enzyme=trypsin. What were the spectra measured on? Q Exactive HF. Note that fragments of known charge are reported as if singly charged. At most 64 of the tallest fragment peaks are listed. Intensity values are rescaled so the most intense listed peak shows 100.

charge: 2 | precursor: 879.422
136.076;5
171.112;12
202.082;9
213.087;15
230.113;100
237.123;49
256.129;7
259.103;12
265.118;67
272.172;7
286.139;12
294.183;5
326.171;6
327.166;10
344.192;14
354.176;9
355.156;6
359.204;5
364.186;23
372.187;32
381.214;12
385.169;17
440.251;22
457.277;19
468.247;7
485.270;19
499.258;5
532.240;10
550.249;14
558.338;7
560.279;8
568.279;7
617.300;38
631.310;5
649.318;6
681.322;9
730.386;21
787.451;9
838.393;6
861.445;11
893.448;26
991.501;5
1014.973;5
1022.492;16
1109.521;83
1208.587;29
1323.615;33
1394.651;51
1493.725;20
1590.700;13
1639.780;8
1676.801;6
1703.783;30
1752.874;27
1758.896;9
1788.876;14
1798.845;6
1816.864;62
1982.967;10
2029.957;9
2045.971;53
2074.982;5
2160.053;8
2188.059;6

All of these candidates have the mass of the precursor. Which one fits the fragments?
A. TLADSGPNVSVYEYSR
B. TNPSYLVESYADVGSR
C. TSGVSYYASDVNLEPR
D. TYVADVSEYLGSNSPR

D. Counting the matched b and y ions gives 0 for A, 0 for B, 1 for C and 16 for D.

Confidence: very high
Explained peaks: 272.172 is y2, 359.204 is y3, 560.279 is y5, 617.300 is y6, 730.386 is y7, 893.448 is y8, 1022.492 is y9, 1109.521 is y10, 1208.587 is y11, 1323.615 is y12, 1394.651 is y13, 1493.725 is y14, 265.118 is b2, 364.186 is b3, 550.249 is b5, 649.318 is b6, 532.240 is b5-H2O, 631.310 is b6-H2O, 237.123 is a2, 171.112 is int VA, 202.082 is int SN, 259.103 is int GSN, 286.139 is int VAD, 372.187 is int LGSN, 136.076 is imm. Y